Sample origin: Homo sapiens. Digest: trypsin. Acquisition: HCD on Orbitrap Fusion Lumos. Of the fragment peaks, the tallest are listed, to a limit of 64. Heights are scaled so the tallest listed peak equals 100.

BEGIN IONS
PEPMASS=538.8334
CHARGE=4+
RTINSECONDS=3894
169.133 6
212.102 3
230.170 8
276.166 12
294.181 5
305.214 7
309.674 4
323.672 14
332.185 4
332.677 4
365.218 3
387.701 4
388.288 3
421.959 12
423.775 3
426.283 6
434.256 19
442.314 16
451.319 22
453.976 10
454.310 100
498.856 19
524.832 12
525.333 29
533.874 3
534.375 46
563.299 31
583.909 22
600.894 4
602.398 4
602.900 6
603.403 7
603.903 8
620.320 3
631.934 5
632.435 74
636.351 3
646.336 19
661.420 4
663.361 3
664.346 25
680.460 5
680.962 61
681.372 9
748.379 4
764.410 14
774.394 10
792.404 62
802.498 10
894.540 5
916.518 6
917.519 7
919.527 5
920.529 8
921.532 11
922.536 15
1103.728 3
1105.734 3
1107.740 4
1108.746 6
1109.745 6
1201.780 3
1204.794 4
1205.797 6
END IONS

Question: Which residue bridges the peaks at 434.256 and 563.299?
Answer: The residue mass of glutamate (E) is 129.043, which matches the gap of 129.043.

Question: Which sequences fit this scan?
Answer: [TMTpro]-EETQPPVALK[TMTpro]K[TMTpro] 99%

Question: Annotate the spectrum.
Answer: 454.310 -> y(7)+++ | 632.435 -> y(6)++ | 792.404 -> b(4) | 680.962 -> y(7)++ | 534.375 -> y(4)++ | 563.299 -> b(2) | 664.346 -> b(3) | 583.909 -> y(5)++ | 451.319 -> y(1) | 498.856 -> y(3)++ | 646.336 -> b(3)-H2O | 434.256 -> b(1) | 442.314 -> y(2)++ | 764.410 -> a(4) | 421.959 -> y(6)+++ | 774.394 -> b(4)-H2O | 305.214 -> whole tag | 294.181 -> int(PPV) | 365.218 -> int(PPVA) | 636.351 -> a(3)